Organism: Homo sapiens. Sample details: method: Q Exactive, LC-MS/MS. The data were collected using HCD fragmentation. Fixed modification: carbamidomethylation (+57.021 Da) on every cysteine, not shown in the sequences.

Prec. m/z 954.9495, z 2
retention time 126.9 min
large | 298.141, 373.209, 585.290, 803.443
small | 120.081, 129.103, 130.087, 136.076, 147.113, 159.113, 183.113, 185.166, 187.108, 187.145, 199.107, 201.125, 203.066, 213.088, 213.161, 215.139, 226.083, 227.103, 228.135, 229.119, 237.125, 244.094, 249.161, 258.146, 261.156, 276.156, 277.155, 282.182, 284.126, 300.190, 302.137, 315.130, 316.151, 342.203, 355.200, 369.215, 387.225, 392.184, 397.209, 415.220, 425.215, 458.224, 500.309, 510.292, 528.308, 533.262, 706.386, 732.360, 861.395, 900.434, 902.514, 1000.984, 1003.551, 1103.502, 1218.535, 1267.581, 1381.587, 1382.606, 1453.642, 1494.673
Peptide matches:
1. LDSVLYDNQEFPDPEK (almost certain)
Modifications: none
Precursor error: +2.9 ppm
Share of listed intensity explained: 63%
Measured neutral mass: 1907.884 Da
Order not shown by the fragments: L1-D2, N8-Q9, P12-D13
Labelled peaks: 120.081 [imm(F)], 129.103 [y1-H2O], 130.087 [y1-NH3], 136.076 [imm(Y)], 147.113 [y1], 159.113 [int(SV-CO)], 185.166 [int(VL-CO)], 187.108 [int(SV)], 199.107 [int(PE-CO)], 201.125 [a2], 203.066 [int(DS)], 213.088 [int(PD)], 213.161 [int(VL)], 227.103 [int(PE)], 229.119 [b2], 249.161 [int(LY-CO)], 258.146 [y2-H2O], 276.156 [y2], 277.155 [int(LY)], 282.182 [int(SVL-H2O)], 284.126 [int(DSV-H2O)], 298.141 [b3-H2O], 300.190 [int(SVL)], 302.137 [int(DSV)], 316.151 [b3], 355.200 [y3-H2O], 373.209 [y3], 387.225 [a4], 392.184 [int(LYD)], 397.209 [b4-H2O], 415.220 [b4], 500.309 [a5], 510.292 [b5-H2O], 528.308 [b5], 585.290 [y5], 732.360 [y6], 861.395 [y7], 1103.502 [y9], 1218.535 [y10], 1381.587 [y11], 1494.673 [y12]